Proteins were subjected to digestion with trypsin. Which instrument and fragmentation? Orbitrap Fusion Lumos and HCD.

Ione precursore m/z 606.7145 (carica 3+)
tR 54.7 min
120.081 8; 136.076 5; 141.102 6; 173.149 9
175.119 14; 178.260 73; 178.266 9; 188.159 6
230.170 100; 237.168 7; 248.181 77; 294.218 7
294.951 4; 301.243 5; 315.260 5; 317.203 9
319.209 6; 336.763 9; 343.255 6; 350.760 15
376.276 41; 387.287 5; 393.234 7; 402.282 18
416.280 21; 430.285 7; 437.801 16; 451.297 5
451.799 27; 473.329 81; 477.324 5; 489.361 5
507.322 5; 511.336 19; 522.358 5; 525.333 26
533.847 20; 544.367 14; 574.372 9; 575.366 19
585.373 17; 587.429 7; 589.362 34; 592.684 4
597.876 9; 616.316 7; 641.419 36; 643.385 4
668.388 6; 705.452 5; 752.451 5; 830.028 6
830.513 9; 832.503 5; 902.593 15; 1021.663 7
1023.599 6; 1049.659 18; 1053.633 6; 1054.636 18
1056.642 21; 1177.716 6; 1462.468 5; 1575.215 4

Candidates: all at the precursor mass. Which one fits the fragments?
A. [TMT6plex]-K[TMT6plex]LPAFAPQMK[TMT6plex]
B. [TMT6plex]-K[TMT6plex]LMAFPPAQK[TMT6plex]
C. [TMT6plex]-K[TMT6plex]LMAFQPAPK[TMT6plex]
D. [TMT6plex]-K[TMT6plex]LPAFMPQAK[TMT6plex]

Pick C, [TMT6plex]-K[TMT6plex]LMAFQPAPK[TMT6plex].

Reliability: 99%
Peak labels:
120.08,immonium F
230.17,intact tag
237.17,y2^2+
294.22,b1^2+
350.76,b2^2+
376.28,y1
416.28,b3^2+
451.80,b4^2+
473.33,y2
525.33,b5^2+
544.37,y3
587.43,b1
589.36,b6^2+
641.42,y4
752.45,y5-17
902.59,b4
1021.66,a5
1049.66,b5
1177.72,b6